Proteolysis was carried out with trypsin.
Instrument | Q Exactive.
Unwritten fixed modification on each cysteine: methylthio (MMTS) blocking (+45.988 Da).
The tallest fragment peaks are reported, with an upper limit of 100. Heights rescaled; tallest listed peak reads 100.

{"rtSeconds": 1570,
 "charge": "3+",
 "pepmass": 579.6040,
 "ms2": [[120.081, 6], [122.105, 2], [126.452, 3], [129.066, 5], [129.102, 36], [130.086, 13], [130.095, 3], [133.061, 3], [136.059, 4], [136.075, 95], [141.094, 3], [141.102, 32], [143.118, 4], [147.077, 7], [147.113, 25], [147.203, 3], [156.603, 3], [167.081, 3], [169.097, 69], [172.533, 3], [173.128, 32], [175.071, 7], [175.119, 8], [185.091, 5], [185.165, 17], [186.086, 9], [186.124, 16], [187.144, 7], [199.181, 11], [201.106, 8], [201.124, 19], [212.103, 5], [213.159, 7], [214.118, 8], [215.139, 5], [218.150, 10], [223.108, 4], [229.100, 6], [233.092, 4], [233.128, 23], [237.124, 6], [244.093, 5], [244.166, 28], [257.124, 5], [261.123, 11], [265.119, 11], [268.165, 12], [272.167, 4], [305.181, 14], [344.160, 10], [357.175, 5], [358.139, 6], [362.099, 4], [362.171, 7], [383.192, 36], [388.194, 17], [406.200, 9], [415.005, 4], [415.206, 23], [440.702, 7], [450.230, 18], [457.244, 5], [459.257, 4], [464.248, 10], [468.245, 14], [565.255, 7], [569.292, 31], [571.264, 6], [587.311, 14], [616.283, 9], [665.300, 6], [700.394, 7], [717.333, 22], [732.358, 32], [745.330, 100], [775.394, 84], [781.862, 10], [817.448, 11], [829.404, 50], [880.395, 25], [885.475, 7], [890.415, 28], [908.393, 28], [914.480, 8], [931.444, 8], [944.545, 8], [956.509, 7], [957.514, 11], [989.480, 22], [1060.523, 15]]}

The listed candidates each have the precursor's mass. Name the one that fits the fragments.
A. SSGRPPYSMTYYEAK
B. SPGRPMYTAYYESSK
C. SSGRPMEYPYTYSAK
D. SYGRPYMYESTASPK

Candidate C: SSGRPMEYPYTYSAK.

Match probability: 0.99
Assignments:
* 745.33 = b7+
* 136.08 = imm(Y)
* 829.40 = y7+
* 129.10 = y1-H2O+
* 732.36 = y6+
* 569.29 = y5+
* 908.39 = b8+
* 147.11 = y1+
* 880.40 = a8+
* 415.21 = y7++
* 717.33 = a7+
* 201.12 = y2-NH3+
* 450.23 = y4-H2O+
* 388.19 = b4+
* 468.25 = y4+
* 305.18 = y3+
* 130.09 = y1-NH3+
* 344.16 = internal PYT-H2O
* 218.15 = y2+
* 781.86 = y13++
* 616.28 = b6+
* 406.20 = y7-H2O++
* 186.09 = b4-NH3++
* 362.17 = internal PYT
* 147.08 = a2+
* 175.07 = b2+